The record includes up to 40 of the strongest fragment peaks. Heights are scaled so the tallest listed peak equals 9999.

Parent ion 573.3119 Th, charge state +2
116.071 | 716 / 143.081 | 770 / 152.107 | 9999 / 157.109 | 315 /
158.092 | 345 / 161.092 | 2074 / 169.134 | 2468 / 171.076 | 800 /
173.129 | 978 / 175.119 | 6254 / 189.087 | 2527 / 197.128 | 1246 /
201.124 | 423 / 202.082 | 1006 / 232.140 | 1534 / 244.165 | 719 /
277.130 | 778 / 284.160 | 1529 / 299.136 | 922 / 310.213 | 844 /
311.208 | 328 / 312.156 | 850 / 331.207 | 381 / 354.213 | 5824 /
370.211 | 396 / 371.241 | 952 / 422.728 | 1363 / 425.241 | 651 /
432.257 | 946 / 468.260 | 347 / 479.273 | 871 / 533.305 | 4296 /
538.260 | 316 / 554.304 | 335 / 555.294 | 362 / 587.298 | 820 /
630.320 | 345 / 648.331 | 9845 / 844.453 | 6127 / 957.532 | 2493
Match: TSLK(cr)DTTVGR
Assignment confidence: confident, 99%
Modified residues: crotonylation on K4
Chemical formula: C48H84N14O18
Explained intensity: 62%
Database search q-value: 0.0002
Protein match: DNA-directed RNA polymerase subunit beta' (rpoC, P0A8T8)
Location: 567-576
Protein's organism: Escherichia coli
Observed mass: 1144.609 Da
Order taken from the database: T1-S2
Annotated peaks: y6 648.331, y1 175.119, y7 844.453, y5 533.305, b2 189.087, y8 957.532, a2 161.092, y2 232.140, b3-H2O 284.160, y7^2+ 422.728, internal SL-CO 173.129, y4 432.257, y8^2+ 479.273, internal K(cr)D 312.156, internal LK(cr) 310.213, b2-H2O 171.076, internal LK(cr)D 425.241, internal SL 201.124, y3 331.207, y6-H2O 630.320, y1-NH3 158.092, y1-H2O 157.109

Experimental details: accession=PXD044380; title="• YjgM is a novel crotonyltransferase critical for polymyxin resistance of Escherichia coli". Source organism: Escherichia coli. Recorded for this sample: material: whole-cell protein; genotype: wild type; extract: crotonyl-lysine peptide enrichment. Digestion protease: trypsin. Instrument: Q Exactive (fragmentation by HCD).